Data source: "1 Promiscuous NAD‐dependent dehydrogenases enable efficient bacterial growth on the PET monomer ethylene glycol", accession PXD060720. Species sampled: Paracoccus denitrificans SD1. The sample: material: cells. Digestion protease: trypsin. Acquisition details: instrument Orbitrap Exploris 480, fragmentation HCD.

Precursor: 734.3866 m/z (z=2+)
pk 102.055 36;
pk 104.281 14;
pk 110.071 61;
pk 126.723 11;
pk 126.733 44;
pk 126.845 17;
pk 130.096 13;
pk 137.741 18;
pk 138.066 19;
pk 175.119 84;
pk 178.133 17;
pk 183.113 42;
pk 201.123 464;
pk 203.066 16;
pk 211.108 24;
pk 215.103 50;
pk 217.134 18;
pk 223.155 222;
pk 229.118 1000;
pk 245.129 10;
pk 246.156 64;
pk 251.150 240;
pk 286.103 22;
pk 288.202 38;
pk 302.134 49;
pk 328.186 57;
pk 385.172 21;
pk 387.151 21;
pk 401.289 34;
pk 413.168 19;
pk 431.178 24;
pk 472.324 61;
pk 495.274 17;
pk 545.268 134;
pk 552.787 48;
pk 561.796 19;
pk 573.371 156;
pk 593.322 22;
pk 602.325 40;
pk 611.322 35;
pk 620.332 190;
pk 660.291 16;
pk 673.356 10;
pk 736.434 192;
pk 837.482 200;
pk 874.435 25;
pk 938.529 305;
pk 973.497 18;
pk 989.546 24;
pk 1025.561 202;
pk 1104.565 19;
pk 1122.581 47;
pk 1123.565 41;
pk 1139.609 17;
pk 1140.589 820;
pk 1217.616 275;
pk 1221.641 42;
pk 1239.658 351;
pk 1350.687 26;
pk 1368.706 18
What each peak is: {"y1": 175.119, "y2": 246.156, "y5": 545.268, "y6": 660.291, "y8": 874.435, "y9": 973.497, "y11": 1217.616, "b2": 251.150, "b4": 495.274, "a2": 223.155, "imm H": 110.071}
ID: HLPFVTIDPSDAR
Reliability: probable, 90%
Calculated monoisotopic mass: 1466.7518 Da
Intensity explained: 19%
Protein match: Ribonuclease R (rnr, A1B5Z3)
Taxon: Paracoccus denitrificans
Order taken from the database: H1-L2, P3-F4, T6-I7, P9-D11